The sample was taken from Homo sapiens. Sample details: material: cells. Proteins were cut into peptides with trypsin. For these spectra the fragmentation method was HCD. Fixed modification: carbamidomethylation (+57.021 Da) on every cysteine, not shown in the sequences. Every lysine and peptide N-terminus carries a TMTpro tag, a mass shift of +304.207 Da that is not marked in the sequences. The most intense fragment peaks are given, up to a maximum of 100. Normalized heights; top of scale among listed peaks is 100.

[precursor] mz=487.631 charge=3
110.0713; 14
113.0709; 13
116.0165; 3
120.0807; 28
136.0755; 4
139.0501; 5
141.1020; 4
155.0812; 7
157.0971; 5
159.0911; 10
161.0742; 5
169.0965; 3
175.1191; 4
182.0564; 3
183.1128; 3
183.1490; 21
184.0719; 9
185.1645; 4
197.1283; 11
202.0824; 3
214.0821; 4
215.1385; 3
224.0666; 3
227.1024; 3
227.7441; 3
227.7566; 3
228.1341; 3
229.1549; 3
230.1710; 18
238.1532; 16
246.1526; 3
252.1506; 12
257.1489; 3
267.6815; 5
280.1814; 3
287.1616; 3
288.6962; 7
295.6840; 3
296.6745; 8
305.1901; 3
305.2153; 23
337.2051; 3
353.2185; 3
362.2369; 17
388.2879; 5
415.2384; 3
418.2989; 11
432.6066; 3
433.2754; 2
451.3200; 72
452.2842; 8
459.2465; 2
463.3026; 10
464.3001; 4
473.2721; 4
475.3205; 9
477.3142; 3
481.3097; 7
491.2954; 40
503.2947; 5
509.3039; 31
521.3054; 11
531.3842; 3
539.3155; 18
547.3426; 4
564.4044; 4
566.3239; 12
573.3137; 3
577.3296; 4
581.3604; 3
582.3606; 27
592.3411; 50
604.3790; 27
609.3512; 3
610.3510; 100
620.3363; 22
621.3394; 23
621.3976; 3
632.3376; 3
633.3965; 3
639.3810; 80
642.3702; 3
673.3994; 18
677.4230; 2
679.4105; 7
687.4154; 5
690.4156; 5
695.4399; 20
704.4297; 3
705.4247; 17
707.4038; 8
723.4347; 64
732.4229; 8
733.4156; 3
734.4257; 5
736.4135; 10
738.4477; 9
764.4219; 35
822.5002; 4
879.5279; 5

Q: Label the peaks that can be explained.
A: 451.32: y1 +K; 582.36: y2 +M; 639.38: y3 +G; 738.45: y4 +V; 362.24: b1 +G; 509.30: b2 +F; 610.35: b3 +T; 723.43: b4 +L; 822.50: b5 +V; 879.53: b6 +G; 491.30: b2-H2O; 592.34: b3-H2O; 705.42: b4-H2O; 481.31: a2; 695.44: a4; 157.10: internal VG; 197.13: internal TL-H2O; 215.14: internal TL; 120.08: Imm-F; 305.22: whole tag

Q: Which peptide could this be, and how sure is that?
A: GFTLVGMK (secure, 99%)

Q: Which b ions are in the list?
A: b1, b2, b3, b4, b5 and b6.

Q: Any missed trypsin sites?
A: It has none.

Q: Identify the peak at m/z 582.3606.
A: For m/z 582.3606, the assignment is y2: the last 2 residues (MK), charge 1+.